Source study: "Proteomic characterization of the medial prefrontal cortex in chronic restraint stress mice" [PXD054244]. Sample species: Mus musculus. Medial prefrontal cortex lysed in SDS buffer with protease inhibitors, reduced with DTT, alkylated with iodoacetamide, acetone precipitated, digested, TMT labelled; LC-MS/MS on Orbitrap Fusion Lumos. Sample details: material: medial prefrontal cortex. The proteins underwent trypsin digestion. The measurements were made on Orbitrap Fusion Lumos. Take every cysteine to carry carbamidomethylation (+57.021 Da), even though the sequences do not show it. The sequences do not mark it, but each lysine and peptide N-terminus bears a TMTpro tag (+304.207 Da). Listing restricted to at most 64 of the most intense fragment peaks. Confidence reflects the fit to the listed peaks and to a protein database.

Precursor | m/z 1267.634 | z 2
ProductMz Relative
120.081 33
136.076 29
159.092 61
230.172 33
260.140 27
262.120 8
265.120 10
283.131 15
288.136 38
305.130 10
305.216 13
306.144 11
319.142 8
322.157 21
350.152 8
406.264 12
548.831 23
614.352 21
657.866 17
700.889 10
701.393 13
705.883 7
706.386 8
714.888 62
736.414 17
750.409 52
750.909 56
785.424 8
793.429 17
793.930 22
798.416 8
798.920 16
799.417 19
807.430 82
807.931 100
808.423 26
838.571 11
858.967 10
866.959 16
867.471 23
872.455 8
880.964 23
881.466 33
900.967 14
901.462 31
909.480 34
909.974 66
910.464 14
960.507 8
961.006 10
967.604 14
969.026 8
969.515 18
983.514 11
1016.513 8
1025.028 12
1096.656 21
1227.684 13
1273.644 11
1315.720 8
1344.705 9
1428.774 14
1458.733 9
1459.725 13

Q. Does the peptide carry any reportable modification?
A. Negative.

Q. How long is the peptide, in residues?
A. 16 residues long.

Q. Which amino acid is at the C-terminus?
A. Threonine, i.e. T.

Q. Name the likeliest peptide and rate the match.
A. TKEEMSNANFGFTWYT, near certain, 99%

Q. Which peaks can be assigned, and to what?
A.
120.081 → imm. F
136.076 → imm. Y
159.092 → imm. W
265.120 → y2-H2O
283.131 → y2
288.136 → int. GFT-H2O
305.216 → tag ion
306.144 → int. GFT
319.142 → int. NFG
406.264 → b1
750.409 → b8++
750.909 → b8++ M+1
798.920 → b9-NH3++
799.417 → b9-NH3++ M+1
807.430 → b9++
807.931 → b9++ M+1
838.571 → b2
872.455 → b10-NH3++
880.964 → b10++
881.466 → b10++ M+1
900.967 → b11-NH3++
909.480 → b11++
909.974 → b11++ M+1
967.604 → b3
1025.028 → b13-NH3++
1096.656 → b4
1428.774 → b7

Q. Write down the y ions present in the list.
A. y2.

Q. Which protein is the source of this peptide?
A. NADH dehydrogenase [ubiquinone] 1 alpha subcomplex subunit 13 (Ndufa13, Q9ERS2), residues 129 to 144.